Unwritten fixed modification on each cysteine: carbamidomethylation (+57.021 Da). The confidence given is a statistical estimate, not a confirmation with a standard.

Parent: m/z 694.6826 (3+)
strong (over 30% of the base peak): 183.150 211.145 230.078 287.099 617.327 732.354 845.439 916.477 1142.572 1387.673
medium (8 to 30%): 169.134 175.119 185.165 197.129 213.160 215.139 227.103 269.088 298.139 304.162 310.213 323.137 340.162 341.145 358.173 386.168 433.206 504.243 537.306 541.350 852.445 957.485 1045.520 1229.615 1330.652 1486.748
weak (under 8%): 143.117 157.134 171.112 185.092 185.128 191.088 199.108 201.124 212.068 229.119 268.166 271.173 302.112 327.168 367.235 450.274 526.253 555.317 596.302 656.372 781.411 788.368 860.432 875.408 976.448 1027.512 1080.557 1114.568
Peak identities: y1 +R 175.119 | y2 +E 304.162 | y3 +E 433.206 | y4 +A 504.243 | y5 +L 617.327 | y6 +D 732.354 | y7 +I 845.439 | y8 +A 916.477 | y9 +E 1045.520 | y10 +P 1142.572 | y11 +S 1229.615 | y12 +T 1330.652 | y13 +G 1387.673 | y14 +V 1486.748 | b2 +DN 230.078 | b3 +G 287.099 | b4 +V 386.168 | b6 +PI 596.302 | y9-H2O 1027.512 | b2-H2O 212.068 | b3-H2O 269.088 | a4 358.173 | int. AI-CO 157.134 | int. VP-CO 169.134 | int. PI-CO 183.150 | int. SP 185.092 | int. AI 185.128 | int. IV-CO 185.165 | int. VP 197.129 | int. PE-CO 199.108 | int. ID-CO 201.124 | int. PI 211.145 | int. IV 213.160 | int. PE 227.103 | int. ID 229.119 | int. PEA 298.139 | int. VPI 310.213 | int. GVPI 367.235 | int. PEAID 526.253 | int. PIVGTS 555.317
First choice: DNGVPIVGTSPEAIDLAEER
Match probability: 99%
Molecular formula: C88H144N24O34
Mass error: -0.8 ppm
Species: Streptomyces rimosus
Order taken from the database: D1-N2, P5-I6

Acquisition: This sample is of Streptomyces rimosus subsp. rimosus origin. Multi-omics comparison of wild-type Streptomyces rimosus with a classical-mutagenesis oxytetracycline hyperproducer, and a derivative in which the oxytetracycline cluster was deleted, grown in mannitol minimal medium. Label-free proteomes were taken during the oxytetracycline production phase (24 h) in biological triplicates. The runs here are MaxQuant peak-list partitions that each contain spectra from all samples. Conditions of this sample: material: cells. Digestion of the proteins employed trypsin. What were the spectra measured on? Q Exactive HF. Fragment m/z values are singly charged equivalents where a charge could be assigned, and as recorded otherwise.